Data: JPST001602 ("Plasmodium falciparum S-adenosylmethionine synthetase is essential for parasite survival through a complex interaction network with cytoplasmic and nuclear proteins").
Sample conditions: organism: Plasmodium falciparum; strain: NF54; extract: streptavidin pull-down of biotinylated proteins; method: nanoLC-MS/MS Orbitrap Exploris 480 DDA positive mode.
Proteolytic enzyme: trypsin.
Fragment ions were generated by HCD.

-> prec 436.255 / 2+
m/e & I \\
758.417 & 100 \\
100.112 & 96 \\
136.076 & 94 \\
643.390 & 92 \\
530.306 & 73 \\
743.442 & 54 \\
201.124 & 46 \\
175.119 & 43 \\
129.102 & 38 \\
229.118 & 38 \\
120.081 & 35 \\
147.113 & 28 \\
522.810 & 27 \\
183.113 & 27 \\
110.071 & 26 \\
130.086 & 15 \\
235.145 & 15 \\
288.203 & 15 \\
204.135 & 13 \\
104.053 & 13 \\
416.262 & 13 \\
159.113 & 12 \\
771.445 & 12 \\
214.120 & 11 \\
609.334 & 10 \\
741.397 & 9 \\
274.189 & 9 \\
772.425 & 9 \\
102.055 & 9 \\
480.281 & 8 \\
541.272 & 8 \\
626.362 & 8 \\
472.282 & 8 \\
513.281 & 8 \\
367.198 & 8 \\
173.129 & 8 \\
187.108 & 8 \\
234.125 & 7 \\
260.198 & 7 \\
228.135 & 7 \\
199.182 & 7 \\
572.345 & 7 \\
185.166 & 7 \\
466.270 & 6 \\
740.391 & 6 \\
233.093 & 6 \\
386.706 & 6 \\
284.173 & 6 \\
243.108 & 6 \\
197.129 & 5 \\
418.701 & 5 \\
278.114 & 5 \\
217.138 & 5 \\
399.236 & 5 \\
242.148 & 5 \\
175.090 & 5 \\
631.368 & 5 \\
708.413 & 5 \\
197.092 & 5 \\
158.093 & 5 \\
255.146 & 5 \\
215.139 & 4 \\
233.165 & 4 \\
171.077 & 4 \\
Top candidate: LDINQLR [98%]
Mods: none | Theoretical neutral mass: 870.4923 Da | Precursor neutral mass: 870.495 Da | Residues whose order the peaks leave open: none
Assigned peaks:
158.09,y1-NH3
175.12,y1
201.12,a2
229.12,b2
288.20,y2
399.24,y3-NH3
416.26,y3
513.28,y4-NH3
530.31,y4
626.36,y5-NH3
643.39,y5
741.40,y6-NH3
758.42,y6